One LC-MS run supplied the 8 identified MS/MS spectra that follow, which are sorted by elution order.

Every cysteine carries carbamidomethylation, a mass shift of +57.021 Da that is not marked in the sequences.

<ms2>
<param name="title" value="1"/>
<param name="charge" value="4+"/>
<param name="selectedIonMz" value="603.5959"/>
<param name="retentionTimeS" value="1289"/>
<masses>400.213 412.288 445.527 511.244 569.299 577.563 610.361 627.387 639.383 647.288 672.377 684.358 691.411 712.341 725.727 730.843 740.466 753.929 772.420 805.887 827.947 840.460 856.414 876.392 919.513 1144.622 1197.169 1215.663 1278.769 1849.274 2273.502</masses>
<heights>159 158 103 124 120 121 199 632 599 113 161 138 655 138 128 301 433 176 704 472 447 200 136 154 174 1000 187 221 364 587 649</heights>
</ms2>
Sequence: KAVLTNIQAEKAPQEVTSEVKK
Conf.: fairly confident, 90%
Modified residues: none
Error: +4.7 ppm
Bonds covered: 9 of 21
Assigned peaks: 412.29 b4; 610.36 b6-NH3; 627.39 b6; 672.38 y12++; 691.41 y6; 740.47 b7; 772.42 y14++; 827.95 y15-NH3++; 919.51 y8; 1144.62 y10; 1215.66 y11

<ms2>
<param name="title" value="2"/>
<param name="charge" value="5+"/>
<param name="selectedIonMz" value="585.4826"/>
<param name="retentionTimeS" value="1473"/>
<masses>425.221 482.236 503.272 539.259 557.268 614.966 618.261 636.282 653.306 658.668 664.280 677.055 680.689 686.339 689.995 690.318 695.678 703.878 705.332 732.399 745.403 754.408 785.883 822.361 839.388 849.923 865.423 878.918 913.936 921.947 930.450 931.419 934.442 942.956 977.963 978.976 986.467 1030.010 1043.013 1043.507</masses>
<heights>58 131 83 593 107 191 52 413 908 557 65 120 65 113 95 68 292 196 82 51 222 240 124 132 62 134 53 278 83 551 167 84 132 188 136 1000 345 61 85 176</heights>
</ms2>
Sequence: LSWGRSPNKQWRSDSGNQWNGGYSR
Conf.: fairly confident, 90%
Modified residues: none
Error: +3.7 ppm
Bonds covered: 8 of 24
Assigned peaks: 425.22 y3; 482.24 y4; 539.26 y5; 614.97 b16+++; 636.28 y6-NH3; 653.31 y6; 695.68 b18+++; 822.36 y7-NH3; 839.39 y7; 849.92 b14++; 921.95 b16++; 978.98 b17++; 1043.01 b18++; 1043.51 b18++ isotope

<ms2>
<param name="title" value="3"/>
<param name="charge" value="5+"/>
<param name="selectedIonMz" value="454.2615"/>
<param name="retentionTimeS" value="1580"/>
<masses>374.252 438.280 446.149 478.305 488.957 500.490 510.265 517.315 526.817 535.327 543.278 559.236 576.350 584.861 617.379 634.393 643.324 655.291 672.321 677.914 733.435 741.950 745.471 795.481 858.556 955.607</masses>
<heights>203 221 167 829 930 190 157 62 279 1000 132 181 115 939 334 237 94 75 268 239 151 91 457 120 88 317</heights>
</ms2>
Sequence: IINSDEIQSVVNPIKKDAKR
Conf.: confident, 99%
Modified residues: none
Error: +2.9 ppm
Bonds covered: 12 of 19
Assigned peaks: 374.25 y3; 446.15 internal-NSDE; 478.31 y8++; 526.82 y9-NH3++; 535.33 y9++; 543.28 b5; 576.35 y10-NH3++; 584.86 y10++; 617.38 y5; 634.39 y11++; 655.29 b6-NH3; 672.32 b6; 677.91 y12++; 733.44 y13-NH3++; 741.95 y13++; 745.47 y6; 858.56 y7; 955.61 y8

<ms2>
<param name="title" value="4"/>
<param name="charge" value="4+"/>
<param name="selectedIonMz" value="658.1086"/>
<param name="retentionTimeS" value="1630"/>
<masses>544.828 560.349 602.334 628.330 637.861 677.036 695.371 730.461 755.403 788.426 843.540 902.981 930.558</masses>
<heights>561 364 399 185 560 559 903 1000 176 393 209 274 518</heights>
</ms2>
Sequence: TGEILSPKDISVDADGTSLAVKEKR
Conf.: fairly confident, 90%
Modified residues: none
Error: +3.1 ppm
Bonds covered: 10 of 24
Assigned peaks: 544.83 y10++; 560.35 y4; 602.33 y11++; 637.86 y12++; 677.04 y19+++; 695.37 y13++; 730.46 y6; 788.43 y15++; 843.54 y7; 930.56 y8

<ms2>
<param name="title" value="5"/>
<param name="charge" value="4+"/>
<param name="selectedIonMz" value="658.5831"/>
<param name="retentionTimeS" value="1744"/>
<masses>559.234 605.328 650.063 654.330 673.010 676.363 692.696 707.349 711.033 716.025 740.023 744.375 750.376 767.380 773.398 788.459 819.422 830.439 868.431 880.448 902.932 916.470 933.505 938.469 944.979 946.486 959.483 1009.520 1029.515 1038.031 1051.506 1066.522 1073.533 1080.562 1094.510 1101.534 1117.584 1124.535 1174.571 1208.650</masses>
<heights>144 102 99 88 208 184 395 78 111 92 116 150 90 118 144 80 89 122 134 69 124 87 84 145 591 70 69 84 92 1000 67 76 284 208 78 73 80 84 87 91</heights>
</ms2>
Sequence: GLSDLAGEGGDNTVHKFGSLAATNTAK
Conf.: fairly confident, 90%
Modified residues: none
Error: +3.7 ppm
Bonds covered: 9 of 26
Assigned peaks: 605.33 y6; 654.33 precursor-NH3++++; 676.36 y7; 716.03 y22+++; 767.38 b16-H2O++; 830.44 y16++; 916.47 y18++; 933.51 y10; 944.98 y19++; 1029.52 y21-NH3++; 1073.53 y22++; 1080.56 y11; 1208.65 y12

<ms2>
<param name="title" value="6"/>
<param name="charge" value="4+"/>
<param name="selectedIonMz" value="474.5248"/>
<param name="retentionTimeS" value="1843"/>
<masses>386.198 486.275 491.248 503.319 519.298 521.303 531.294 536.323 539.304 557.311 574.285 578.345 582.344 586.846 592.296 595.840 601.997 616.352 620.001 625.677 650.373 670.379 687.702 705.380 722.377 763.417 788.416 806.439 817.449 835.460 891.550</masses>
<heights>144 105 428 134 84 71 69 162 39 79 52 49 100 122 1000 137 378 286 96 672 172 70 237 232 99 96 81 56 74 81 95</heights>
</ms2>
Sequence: IKFNIKFPTTLTSEQK
Conf.: fairly confident, 90%
Modified residues: none
Error: +7.2 ppm
Bonds covered: 4 of 15
Assigned peaks: 486.28 b4-NH3; 491.25 y4; 536.32 b9-H2O++; 574.29 y5-H2O; 586.85 b10-H2O++; 592.30 y5; 705.38 y6; 788.42 y7-H2O; 891.55 b7

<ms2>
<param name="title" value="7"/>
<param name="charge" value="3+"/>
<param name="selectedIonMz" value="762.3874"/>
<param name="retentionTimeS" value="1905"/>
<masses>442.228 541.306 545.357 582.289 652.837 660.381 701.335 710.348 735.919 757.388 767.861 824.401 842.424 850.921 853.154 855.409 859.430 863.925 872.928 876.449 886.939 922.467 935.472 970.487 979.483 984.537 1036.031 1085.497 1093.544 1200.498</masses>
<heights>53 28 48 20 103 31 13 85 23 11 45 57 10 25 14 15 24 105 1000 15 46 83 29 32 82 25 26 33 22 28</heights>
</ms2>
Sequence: VDLNVPLDDNSNITDDTRIR
Conf.: confident, 99%
Modified residues: none
Error: +4.7 ppm
Bonds covered: 12 of 19
Assigned peaks: 442.23 b4; 541.31 b5; 545.36 y4; 652.84 y11++; 660.38 y5; 701.34 y12-H2O++; 710.35 y12++; 757.39 y6-H2O; 767.86 y13++; 824.40 y14++; 859.43 y7-NH3; 863.93 y15-H2O++; 872.93 y15++; 876.45 y7; 922.47 y16++; 970.49 y17-H2O++; 979.48 y17++; 1036.03 y18++; 1093.54 y19++

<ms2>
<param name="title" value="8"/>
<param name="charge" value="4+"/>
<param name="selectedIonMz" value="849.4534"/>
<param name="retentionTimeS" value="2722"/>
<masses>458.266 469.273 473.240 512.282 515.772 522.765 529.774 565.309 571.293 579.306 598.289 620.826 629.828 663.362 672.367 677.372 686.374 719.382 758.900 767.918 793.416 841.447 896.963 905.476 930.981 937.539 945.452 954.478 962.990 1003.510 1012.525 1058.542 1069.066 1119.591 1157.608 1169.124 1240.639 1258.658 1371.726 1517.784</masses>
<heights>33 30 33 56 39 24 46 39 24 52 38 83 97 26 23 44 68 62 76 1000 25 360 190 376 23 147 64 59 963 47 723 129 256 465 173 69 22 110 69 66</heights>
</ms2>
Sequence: TDKIKDEDIVTLVDQFPGQSIDFFGALRAR
Conf.: fairly confident, 90%
Modified residues: none
Error: +8.1 ppm
Bonds covered: 12 of 29
Assigned peaks: 458.27 b4; 469.27 y8++; 512.28 y14+++; 529.77 b9++; 579.31 b10++; 598.29 internal-PGQSID; 620.83 b11-H2O++; 629.83 b11++; 677.37 b12-H2O++; 686.37 b12++; 719.38 y13++; 758.90 y14-H2O++; 767.92 y14++; 793.42 b14++; 841.45 y15++; 896.96 y16-NH3++; 905.48 y16++; 930.98 b16++; 937.54 y8; 945.45 b8; 954.48 y17-NH3++; 962.99 y17++; 1003.51 y18-H2O++; 1012.53 y18++; 1058.54 b9; 1069.07 y19++; 1119.59 y20++; 1157.61 b10; 1169.12 y21++; 1240.64 b11-H2O; 1258.66 b11; 1371.73 b12; 1517.78 y14-NH3

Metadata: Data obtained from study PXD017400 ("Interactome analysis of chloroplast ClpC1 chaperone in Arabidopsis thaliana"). The sample comes from Arabidopsis thaliana. Sample details: material: rosette leaf, StrepTactin affinity eluate. Proteolysis was carried out with trypsin. Instrument used: Q Exactive.